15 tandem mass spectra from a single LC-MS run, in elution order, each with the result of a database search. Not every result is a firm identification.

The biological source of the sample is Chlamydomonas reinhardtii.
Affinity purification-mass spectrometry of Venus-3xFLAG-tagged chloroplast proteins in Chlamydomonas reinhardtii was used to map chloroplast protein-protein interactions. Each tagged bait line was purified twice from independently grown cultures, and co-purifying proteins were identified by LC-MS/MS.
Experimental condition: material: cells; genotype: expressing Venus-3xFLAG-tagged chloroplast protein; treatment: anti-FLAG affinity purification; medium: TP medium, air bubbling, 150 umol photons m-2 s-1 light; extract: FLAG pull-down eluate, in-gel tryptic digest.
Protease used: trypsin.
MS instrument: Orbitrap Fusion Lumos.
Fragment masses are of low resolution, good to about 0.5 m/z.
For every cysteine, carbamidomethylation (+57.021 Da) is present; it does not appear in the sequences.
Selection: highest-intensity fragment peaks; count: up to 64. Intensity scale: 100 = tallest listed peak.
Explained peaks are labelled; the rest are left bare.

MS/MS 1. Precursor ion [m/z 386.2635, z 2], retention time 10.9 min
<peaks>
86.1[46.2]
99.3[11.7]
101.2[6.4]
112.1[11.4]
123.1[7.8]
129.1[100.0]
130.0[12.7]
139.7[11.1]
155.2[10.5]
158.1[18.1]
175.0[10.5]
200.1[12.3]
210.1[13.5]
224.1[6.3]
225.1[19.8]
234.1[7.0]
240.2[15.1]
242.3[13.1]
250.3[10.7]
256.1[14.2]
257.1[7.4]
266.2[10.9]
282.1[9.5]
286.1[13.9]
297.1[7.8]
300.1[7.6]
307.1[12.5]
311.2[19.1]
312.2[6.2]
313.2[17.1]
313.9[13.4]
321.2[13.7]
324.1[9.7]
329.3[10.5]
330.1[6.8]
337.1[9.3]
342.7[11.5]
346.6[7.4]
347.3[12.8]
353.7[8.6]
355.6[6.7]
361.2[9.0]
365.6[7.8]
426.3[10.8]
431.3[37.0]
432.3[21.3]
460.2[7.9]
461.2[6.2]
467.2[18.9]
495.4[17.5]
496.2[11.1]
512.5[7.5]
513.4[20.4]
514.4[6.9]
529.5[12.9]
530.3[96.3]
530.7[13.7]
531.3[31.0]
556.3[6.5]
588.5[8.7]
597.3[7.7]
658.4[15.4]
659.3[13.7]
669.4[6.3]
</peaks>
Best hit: unassigned

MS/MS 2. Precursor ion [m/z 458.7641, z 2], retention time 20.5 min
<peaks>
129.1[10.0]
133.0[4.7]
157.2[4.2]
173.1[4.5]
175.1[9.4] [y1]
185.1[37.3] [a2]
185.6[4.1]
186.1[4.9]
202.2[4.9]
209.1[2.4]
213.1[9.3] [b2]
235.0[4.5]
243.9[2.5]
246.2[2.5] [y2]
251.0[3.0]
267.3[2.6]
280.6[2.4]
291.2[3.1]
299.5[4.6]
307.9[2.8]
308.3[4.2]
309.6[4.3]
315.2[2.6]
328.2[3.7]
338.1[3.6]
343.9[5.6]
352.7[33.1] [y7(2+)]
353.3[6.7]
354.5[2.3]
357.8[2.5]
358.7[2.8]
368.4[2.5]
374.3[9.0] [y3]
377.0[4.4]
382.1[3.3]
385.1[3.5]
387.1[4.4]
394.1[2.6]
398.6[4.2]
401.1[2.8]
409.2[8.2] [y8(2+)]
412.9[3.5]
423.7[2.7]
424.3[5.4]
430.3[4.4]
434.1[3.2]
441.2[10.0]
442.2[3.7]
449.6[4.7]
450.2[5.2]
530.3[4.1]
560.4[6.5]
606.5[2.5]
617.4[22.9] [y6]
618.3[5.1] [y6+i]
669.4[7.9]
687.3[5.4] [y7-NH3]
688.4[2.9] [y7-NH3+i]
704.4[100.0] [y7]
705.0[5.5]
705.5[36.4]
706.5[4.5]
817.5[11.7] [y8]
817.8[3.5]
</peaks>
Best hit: VLSGGEKAR [0.98]
Modifications: none | Bonds covered: 6 of 8 | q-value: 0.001

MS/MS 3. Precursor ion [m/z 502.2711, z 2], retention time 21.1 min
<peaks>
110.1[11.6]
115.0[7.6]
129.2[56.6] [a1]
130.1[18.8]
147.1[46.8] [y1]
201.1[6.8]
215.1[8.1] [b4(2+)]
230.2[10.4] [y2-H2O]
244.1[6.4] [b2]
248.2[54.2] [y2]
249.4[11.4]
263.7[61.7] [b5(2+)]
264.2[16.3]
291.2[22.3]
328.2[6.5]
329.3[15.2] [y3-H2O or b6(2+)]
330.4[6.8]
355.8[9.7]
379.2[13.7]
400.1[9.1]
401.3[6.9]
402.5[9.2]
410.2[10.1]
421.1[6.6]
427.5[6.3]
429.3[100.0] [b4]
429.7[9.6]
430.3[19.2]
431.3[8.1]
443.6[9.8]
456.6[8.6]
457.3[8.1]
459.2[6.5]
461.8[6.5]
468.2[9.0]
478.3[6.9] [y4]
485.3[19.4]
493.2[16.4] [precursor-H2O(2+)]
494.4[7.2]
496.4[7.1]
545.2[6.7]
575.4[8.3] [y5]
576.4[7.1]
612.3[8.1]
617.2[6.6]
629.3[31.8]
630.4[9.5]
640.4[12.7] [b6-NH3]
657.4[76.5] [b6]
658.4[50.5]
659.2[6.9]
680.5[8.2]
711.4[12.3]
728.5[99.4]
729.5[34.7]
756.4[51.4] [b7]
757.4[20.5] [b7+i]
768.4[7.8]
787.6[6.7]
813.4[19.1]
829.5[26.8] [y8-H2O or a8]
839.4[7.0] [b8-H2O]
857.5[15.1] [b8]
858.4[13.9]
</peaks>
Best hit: RSGQPMVTK [0.90]
Modifications: none | Bonds covered: 6 of 8 | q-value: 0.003 | Source protein: Small ribosomal subunit protein uS7c (rps7, P48267)

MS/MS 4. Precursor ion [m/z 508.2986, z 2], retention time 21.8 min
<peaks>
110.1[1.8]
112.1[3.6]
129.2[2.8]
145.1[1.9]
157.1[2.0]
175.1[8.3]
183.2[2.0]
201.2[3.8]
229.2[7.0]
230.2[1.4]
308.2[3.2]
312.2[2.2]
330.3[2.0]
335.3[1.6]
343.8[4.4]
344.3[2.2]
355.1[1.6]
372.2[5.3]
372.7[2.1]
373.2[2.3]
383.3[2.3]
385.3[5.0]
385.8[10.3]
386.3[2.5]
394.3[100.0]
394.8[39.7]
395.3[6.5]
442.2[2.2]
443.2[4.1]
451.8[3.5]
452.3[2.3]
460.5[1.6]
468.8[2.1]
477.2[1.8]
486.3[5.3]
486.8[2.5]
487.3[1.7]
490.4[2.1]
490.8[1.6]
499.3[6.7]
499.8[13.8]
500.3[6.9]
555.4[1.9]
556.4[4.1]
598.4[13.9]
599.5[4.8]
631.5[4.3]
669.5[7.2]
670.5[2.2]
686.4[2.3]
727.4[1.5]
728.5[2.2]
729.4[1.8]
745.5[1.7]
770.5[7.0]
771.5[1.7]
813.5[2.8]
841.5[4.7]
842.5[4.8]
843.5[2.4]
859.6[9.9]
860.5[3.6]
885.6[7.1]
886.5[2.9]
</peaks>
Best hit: unidentified

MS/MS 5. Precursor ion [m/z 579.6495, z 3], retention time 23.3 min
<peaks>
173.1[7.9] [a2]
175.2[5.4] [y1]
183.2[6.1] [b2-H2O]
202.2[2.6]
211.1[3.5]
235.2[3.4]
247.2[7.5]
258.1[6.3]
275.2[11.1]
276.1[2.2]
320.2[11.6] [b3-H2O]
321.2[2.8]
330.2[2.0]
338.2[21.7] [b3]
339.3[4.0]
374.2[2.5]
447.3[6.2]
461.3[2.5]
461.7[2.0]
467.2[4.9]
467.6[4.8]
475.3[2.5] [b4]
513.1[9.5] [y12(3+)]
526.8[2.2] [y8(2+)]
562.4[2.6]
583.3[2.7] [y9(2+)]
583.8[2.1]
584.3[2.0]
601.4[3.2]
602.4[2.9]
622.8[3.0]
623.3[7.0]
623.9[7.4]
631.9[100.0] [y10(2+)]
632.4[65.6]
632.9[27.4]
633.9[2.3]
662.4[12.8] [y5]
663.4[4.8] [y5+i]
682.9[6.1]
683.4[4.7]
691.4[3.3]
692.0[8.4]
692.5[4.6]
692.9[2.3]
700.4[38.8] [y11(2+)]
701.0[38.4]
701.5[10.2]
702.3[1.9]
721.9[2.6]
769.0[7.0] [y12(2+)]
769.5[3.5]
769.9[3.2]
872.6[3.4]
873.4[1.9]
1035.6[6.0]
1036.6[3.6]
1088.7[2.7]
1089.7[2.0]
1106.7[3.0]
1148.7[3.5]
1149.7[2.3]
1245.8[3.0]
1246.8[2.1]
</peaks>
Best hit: SLHHPLYARPLYNR [0.99]
Modifications: none | Bonds covered: 7 of 13 | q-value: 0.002 | Source protein: VOC domain-containing protein (CHLRE_09g400293v5, A0A2K3DEY0)

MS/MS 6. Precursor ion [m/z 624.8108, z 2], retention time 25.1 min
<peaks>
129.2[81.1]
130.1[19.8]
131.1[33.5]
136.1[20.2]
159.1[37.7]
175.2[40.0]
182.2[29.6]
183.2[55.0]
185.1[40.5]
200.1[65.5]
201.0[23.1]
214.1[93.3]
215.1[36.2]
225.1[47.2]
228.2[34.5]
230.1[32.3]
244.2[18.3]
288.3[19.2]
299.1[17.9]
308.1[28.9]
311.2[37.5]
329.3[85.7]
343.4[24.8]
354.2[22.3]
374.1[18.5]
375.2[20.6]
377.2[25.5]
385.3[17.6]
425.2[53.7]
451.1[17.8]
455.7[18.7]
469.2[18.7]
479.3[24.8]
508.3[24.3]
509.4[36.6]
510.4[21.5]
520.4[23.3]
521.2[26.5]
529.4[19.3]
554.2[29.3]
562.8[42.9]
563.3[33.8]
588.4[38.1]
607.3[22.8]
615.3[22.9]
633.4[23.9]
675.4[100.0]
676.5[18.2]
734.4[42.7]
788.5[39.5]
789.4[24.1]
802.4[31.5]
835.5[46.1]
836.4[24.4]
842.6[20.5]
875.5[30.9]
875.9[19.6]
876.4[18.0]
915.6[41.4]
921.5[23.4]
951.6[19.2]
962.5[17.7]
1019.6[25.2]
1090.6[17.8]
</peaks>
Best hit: no confident match

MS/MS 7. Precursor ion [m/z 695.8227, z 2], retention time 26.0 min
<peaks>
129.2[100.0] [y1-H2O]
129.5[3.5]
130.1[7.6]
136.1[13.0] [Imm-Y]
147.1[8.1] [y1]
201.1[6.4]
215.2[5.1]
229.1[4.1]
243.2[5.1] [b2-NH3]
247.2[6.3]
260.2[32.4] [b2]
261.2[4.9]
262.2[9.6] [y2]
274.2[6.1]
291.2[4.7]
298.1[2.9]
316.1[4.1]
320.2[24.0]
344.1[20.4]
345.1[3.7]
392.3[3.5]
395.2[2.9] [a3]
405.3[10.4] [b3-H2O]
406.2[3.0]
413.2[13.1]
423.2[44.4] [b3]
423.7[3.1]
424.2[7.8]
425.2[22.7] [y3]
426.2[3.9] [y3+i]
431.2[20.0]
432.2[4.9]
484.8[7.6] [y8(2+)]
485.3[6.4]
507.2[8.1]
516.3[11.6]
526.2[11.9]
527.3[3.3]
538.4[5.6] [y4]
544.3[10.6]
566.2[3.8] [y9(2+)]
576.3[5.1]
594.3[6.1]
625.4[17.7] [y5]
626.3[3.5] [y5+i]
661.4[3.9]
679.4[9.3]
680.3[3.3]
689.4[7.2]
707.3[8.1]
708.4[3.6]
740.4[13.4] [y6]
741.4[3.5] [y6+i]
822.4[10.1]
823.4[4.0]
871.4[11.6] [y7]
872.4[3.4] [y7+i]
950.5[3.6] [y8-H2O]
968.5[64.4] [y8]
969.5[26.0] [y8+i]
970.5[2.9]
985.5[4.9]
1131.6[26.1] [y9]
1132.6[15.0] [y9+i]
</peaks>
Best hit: MKYPMDSIYDK [0.99]
Modifications: none | Bonds covered: 9 of 10 | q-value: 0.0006

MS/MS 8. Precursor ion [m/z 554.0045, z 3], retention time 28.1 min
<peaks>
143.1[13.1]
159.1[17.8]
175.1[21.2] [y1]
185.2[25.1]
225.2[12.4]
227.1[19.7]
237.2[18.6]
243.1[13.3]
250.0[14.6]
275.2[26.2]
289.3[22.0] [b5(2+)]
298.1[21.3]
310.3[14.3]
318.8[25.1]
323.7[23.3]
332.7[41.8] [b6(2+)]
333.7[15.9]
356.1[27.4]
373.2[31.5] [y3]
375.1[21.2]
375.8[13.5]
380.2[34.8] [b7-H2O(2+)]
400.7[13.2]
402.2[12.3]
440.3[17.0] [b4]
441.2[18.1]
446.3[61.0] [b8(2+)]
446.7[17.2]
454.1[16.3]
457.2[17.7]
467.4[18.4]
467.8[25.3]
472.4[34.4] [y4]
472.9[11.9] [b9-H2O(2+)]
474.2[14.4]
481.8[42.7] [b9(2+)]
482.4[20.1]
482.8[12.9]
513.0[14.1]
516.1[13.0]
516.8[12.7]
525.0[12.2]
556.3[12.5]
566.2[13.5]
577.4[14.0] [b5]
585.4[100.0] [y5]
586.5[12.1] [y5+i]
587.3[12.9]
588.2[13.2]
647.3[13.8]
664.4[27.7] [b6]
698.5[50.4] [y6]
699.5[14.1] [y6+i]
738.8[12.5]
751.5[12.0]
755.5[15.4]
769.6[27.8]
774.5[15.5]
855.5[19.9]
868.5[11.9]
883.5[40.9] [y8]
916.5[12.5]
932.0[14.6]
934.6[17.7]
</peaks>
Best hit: GRILHSINALLVPTR [0.99]
Modifications: none | Bonds covered: 10 of 14 | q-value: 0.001 | Source protein: FAS1 domain-containing protein (CHLRE_09g394200v5, A0A2K3DDA0)

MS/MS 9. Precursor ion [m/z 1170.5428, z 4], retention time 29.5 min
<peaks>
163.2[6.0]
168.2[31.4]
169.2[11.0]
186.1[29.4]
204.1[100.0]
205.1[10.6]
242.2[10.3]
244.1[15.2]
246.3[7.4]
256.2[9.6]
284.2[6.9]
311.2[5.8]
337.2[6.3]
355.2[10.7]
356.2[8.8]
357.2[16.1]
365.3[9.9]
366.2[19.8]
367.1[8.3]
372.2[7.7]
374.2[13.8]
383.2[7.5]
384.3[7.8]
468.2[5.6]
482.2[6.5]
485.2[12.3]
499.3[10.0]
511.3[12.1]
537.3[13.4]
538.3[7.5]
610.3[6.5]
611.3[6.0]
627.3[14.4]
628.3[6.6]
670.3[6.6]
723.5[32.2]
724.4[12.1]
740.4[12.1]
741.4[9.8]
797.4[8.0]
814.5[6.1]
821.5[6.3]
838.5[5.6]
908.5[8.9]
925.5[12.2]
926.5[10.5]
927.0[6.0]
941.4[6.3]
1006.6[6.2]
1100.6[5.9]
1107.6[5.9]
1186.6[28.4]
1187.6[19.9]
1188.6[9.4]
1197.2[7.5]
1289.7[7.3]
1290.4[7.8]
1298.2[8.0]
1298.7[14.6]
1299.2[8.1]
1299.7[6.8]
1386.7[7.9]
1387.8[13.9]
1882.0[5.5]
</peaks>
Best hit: no confident match

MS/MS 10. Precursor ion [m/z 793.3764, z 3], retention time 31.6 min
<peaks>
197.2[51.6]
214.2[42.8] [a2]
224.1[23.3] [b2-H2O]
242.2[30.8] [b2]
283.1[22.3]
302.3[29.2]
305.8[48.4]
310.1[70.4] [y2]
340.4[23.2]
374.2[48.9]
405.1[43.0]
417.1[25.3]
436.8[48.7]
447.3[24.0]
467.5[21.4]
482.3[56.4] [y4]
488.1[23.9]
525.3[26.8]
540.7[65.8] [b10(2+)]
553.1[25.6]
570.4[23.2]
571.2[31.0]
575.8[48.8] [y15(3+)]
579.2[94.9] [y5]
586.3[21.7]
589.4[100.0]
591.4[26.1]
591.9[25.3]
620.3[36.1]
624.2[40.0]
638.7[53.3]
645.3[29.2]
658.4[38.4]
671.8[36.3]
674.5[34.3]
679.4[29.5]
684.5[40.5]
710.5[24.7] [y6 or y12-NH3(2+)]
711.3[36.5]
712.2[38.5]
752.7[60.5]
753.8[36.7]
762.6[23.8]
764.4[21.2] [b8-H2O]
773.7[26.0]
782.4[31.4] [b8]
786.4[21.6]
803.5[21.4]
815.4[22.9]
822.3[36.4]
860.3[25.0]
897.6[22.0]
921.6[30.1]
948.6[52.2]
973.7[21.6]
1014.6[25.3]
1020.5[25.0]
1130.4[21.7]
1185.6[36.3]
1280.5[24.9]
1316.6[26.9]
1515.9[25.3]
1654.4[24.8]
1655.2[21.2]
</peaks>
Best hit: QLLEGLAGCHDVVEFMPGDYK [0.40]

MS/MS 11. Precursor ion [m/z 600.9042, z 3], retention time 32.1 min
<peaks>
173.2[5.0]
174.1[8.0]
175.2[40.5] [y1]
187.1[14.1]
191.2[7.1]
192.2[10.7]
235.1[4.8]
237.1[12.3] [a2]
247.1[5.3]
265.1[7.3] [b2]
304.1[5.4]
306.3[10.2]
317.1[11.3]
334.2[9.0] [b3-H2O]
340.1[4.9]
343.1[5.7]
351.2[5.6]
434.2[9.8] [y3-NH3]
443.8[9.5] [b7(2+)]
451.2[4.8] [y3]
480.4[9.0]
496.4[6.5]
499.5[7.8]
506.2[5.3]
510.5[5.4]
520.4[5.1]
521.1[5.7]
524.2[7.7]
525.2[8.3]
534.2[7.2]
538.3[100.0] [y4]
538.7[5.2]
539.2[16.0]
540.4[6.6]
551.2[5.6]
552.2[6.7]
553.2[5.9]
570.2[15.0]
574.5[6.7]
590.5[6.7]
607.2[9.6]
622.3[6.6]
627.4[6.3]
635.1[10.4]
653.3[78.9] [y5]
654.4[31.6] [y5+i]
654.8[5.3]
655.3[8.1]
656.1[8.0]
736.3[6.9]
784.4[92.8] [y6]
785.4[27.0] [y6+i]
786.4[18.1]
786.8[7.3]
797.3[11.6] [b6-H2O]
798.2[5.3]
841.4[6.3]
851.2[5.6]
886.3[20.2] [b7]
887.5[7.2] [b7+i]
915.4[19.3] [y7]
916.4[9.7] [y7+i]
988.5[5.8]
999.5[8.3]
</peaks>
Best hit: YTSW[+15.9949]M[+15.9949]NAMMDSFER [0.95]
Modifications: oxidation on W4 and oxidation on M5 | Bonds covered: 7 of 13

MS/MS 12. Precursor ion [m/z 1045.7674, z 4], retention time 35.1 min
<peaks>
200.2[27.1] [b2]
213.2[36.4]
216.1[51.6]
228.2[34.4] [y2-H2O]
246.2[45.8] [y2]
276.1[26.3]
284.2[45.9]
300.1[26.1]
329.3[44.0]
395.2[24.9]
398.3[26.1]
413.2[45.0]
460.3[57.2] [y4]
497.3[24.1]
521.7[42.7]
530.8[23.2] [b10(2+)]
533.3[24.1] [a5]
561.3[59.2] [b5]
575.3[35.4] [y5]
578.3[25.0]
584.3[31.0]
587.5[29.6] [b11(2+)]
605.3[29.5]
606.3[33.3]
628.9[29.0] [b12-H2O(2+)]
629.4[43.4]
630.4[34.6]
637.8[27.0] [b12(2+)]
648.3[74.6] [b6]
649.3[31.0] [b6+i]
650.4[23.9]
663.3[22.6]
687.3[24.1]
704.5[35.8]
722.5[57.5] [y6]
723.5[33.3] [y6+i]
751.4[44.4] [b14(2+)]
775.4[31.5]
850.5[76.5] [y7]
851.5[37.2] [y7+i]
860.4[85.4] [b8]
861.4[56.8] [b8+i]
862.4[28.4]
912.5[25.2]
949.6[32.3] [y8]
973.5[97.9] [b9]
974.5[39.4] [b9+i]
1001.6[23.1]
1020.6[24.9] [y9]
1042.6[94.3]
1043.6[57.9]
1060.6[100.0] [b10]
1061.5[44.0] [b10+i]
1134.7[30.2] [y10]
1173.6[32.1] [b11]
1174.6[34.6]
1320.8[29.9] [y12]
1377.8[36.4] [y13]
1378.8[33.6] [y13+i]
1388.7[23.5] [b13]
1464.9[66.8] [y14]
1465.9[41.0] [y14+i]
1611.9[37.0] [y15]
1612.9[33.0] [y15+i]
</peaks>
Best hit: KADM[+15.9949]VSPDLSLTNLESTFTNLM[+15.9949]QFSGGENAVKFDTIVK [0.99]
Modifications: oxidation on M4 and oxidation on M22 | Bonds covered: 22 of 37 | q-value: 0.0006 | Source protein: Small ribosomal subunit protein uS9c (rps9, O20029)

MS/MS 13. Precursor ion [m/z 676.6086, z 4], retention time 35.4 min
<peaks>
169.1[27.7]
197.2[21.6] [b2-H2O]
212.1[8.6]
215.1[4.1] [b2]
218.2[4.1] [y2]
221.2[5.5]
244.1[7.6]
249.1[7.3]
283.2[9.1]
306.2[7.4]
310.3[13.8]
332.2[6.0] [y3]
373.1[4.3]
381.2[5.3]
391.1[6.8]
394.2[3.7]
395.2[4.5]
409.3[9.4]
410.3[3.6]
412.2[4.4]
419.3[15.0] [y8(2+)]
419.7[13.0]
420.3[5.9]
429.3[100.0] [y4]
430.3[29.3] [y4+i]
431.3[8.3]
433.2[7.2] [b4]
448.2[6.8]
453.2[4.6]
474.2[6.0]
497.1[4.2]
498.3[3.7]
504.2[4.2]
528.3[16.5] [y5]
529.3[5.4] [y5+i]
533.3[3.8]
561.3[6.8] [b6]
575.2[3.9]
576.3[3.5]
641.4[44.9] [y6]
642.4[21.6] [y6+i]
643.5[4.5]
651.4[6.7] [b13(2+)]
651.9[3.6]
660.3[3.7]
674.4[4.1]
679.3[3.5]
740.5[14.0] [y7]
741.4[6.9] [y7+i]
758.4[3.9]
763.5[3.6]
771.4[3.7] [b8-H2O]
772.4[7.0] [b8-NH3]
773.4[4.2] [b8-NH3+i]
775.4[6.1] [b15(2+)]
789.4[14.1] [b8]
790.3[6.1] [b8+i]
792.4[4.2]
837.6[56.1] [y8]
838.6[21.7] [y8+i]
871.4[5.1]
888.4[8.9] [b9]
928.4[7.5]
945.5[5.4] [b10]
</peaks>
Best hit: ITAM[+15.9949]GANNVGINEFTFGIPVLVPNAK [0.99]
Modifications: oxidation on M4 | Bonds covered: 15 of 25 | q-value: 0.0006

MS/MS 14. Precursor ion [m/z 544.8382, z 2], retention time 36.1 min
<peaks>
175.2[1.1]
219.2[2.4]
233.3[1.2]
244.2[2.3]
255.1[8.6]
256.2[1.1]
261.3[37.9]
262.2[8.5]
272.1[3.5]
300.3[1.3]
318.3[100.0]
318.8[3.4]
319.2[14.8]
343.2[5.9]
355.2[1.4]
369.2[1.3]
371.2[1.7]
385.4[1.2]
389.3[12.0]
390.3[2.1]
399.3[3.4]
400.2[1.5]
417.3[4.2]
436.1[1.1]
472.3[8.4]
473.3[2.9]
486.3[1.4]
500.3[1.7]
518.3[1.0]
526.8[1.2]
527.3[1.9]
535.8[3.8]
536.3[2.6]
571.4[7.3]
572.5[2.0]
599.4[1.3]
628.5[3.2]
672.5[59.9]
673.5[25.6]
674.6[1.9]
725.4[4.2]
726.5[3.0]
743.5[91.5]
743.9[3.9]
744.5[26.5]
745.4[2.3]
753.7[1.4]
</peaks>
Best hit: not identified

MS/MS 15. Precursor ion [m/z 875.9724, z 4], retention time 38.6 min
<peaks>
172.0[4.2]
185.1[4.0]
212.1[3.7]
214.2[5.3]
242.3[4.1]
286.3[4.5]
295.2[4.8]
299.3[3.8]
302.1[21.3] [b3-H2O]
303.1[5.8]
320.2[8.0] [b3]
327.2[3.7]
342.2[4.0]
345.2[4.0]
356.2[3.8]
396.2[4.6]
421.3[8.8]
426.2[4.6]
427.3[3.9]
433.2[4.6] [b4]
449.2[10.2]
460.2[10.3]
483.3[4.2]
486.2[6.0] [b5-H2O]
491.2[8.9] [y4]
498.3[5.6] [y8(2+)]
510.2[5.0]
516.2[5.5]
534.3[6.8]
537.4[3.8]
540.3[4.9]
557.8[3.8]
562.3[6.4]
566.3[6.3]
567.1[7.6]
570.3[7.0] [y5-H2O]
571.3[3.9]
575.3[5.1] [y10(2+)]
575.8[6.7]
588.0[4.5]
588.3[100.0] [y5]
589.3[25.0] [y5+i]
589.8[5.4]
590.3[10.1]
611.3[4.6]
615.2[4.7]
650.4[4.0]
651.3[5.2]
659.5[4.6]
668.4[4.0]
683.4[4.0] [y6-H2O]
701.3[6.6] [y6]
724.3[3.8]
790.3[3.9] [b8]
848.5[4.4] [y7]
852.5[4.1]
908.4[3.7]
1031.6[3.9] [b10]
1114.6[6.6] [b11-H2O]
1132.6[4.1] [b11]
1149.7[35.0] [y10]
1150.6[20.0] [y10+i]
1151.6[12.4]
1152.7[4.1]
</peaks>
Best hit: TSMIAGQTLQTLALQGGVVNLAAIPGFFLPPSCK [0.90]
Modifications: only the fixed ones | Bonds covered: 11 of 33 | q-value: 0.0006